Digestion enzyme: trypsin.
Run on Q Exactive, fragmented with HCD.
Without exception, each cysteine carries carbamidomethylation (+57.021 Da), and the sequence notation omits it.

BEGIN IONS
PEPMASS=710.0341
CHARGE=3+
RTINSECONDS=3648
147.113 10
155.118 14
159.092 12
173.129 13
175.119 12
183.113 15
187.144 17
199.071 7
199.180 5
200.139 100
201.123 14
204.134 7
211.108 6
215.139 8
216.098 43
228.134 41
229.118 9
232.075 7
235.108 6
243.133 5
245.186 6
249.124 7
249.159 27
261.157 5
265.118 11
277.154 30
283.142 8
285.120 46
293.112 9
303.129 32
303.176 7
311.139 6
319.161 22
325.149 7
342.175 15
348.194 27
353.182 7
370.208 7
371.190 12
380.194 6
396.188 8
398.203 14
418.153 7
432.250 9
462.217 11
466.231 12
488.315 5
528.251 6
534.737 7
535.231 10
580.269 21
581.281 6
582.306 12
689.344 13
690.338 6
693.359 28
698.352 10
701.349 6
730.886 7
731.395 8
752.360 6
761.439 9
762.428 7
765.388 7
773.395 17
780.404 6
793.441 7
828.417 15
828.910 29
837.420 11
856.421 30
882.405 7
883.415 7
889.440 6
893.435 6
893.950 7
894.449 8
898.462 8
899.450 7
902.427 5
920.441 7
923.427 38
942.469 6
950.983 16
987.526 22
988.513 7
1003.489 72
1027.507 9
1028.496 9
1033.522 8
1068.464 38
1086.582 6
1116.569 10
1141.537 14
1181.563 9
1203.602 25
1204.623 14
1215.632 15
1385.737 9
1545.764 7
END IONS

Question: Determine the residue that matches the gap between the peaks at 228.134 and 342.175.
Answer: Difference 114.041, in line with asparagine (N) (residue mass 114.043).

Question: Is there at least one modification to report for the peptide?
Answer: No, nothing to report.

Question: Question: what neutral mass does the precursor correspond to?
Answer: Mass (neutral) 2127.080 Da, computed as (m/z − 1.00728) × 3.

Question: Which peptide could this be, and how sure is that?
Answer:
1. NINIQCGIEVGHTFLLGDK | 0.99

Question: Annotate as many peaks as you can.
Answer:
mz,ion
200.139,a2
228.134,b2
828.910,y15-17^2
319.161,y3
987.526,y9
773.395,y14^2
950.983,y17^2
828.417,y15-18^2
342.175,b3
1215.632,y11
837.420,y15^2
147.113,y1
432.250,y4
1385.737,y13
1181.563,b11-17
894.449,y16^2+i
1545.764,y14
793.441,y7
893.950,y16^2
325.149,b3-17
1086.582,y10
211.108,b2-17
942.469,y17-17^2
Probably co-isolated: TNSIFYLNFDGK, 2+, precursor 709.85. Ions: y2 204.134, b2 216.098, b3 303.129, y4 466.231, y5 580.269, y6 693.359, y7 856.421, y8 1003.489, y9 1116.569, y10 1203.602